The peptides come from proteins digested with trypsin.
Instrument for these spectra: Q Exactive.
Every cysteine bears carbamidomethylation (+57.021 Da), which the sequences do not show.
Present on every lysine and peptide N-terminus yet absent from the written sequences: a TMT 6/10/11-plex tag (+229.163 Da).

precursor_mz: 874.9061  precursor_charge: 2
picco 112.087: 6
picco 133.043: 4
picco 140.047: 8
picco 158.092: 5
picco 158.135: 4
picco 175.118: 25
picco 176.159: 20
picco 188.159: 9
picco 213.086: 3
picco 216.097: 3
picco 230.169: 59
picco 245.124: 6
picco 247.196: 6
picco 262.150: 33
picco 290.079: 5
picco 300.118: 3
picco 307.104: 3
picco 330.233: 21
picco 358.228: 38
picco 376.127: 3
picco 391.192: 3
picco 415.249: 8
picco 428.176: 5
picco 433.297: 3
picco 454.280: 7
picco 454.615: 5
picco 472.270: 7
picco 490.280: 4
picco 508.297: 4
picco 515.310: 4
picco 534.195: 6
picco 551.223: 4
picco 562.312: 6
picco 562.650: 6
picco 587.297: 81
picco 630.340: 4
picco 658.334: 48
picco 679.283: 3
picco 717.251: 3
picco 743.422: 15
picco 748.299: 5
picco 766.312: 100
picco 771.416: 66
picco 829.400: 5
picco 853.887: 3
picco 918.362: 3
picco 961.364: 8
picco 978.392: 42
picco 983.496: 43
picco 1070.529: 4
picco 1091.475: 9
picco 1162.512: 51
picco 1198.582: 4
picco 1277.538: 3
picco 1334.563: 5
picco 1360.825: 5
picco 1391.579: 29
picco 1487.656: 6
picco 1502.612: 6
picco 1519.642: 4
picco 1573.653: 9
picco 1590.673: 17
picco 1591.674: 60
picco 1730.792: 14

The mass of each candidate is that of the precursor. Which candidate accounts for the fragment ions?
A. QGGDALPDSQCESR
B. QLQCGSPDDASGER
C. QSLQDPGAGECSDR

(A)

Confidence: near certain, 99%
Fragment assignments: y1 +R at 175.118, y2 +S at 262.150, y3 +E at 391.192, y4 +C at 551.223, y5 +Q at 679.283, y6 +S at 766.312, y8 +PD at 978.392, y9 +L at 1091.475, y10 +A at 1162.512, y11 +D at 1277.538, y12 +G at 1334.563, y13 +G at 1391.579, b1 +Q at 358.228, b2 +G at 415.249, b3 +G at 472.270, b4 +D at 587.297, b5 +A at 658.334, b6 +L at 771.416, b8 +PD at 983.496, b9 +S at 1070.529, b10 +Q at 1198.582, b12 +CE at 1487.656, y1-NH3 at 158.092, y2-NH3 at 245.124, y4-NH3 at 534.195, y6-H2O at 748.299, y8-NH3 at 961.364, a1 at 330.233, a5 at 630.340, a6 at 743.422, int. PD at 213.086, int. SQ at 216.097, int. CE at 290.079, int. PDS at 300.118, int. SQC at 376.127, int. PDSQ at 428.176, int. PDSQCE at 717.251, imm R-NH3 at 112.087, imm C(cam) at 133.043, cleaved tag at 230.169